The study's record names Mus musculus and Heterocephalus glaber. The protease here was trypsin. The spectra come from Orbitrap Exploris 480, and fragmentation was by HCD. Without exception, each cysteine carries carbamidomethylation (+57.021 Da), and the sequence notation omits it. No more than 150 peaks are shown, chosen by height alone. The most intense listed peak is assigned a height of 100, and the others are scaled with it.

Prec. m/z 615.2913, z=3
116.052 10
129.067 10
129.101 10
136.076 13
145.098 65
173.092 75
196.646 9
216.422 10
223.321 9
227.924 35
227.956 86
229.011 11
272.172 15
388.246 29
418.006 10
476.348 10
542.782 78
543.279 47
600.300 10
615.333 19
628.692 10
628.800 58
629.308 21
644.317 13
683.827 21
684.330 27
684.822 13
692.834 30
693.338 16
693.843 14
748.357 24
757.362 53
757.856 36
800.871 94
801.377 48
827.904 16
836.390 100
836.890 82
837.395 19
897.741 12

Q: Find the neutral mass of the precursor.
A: A neutral mass of 1842.852 Da follows from (m/z − 1.00728) × 3.

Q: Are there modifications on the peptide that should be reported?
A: No modification to report.

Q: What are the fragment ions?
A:
388.246: y3 +RGR
542.782: y9^2+
600.300: y10^2+ +D
628.800: y11^2+ +G
692.834: y12^2+ +Q
757.362: y13^2+ +E
800.871: y14^2+ +S
836.390: y15^2+ +A
173.092: b2 +TA
644.317: y6-17
683.827: y12-18^2+
748.357: y13-18^2+
145.098: a2
136.076: imm. Y
543.279: y9^2+ iso1
684.330: y12-18^2+ iso1
693.338: y12^2+ iso1
693.843: y12^2+ iso2
801.377: y14^2+ iso1
836.890: y15^2+ iso1
837.395: y15^2+ iso2

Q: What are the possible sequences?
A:
* TAASEQGDFYITGDRGR | 0.99

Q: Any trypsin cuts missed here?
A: Missed after R15; count 1.

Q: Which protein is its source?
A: medium-chain acyl-CoA ligase (Acsm5, A0AAX6R010, Heterocephalus glaber), residues 442 to 458.